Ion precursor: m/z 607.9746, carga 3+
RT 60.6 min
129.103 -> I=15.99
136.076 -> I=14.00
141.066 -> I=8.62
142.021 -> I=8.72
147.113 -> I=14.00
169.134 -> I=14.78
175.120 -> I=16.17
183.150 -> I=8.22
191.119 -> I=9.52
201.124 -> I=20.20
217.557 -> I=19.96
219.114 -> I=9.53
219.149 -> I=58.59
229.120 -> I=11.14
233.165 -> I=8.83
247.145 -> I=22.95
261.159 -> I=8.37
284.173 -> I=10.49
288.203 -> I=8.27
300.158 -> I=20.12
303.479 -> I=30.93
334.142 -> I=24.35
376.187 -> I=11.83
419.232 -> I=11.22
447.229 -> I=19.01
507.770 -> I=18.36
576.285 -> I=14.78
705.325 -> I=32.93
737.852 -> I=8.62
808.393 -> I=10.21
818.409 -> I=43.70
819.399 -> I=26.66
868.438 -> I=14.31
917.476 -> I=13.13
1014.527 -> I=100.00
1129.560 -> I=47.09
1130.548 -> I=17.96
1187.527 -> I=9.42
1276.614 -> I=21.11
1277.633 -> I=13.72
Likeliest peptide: VFADLFDPVIEEYHK
How sure: confident
PTMs: none
Molecular formula: C87H124N18O25
Matched intensity: 73%
Bond coverage: 10 of 14
Precursor neutral mass: 1820.902 Da
Order not shown by the fragments: V1-F2, A3-L5, E12-Y13
Fragment ions:
1014.527: y8
219.149: a2
1129.560: y9
818.409: y6
705.325: y5
334.142: internal-FAD
247.145: b2
1276.614: y10
201.124: internal-DL-CO
300.158: internal-ADL
447.229: internal-FADL
507.770: y8++
129.103: y1-H2O
576.285: y4
136.076: Y immonium
147.113: y1
917.476: y7
376.187: internal-DLF
229.120: internal-DL
284.173: y2
808.393: b7
219.114: internal-FA
191.119: internal-FA-CO
233.165: internal-LF-CO
261.159: internal-LF

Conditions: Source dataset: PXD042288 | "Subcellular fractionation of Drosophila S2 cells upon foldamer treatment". The sample was sourced from Drosophila melanogaster. Cells were separated with a subcellular protein fractionation kit with an adapted MNase step, then digested by iST with SP3. Peptides were run on nanoLC C18 with a 50-min gradient and DDA on a Q Exactive HF or Orbitrap Exploris 480. Sample details: material: cultured cells; medium: Schneider's Drosophila medium; time: 48 h. Peptides were produced with trypsin as the protease. Mass spectrometer: Q Exactive HF. Fragmentation method: HCD.